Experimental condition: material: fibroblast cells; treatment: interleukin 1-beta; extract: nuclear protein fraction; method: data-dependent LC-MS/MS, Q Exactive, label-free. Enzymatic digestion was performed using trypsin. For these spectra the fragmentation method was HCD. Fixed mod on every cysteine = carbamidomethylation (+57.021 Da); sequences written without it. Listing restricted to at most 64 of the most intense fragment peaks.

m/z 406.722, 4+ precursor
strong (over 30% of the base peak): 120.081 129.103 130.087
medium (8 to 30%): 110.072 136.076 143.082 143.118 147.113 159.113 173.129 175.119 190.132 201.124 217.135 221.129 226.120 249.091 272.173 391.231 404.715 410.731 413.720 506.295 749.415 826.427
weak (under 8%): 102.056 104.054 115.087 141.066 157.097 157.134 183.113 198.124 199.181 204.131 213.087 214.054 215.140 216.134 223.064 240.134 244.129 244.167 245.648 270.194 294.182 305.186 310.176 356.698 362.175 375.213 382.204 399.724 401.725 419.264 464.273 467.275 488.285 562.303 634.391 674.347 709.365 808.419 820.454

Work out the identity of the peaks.
147.113 y1, 419.264 y4, 506.295 y5, 634.391 y6, 749.415 y7, 375.213 y7 2+, 820.454 y8, 410.731 y8 2+, 467.275 y9 2+, 249.091 b2, 362.175 b3, 129.103 y1-H2O, 130.087 y1-NH3, 488.285 y5-H2O, 401.725 y8-H2O 2+, 102.056 Imm-E, 104.054 Imm-M

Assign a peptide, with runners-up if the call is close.
TM[Oxidation]LESLIADKSGSKK, very strong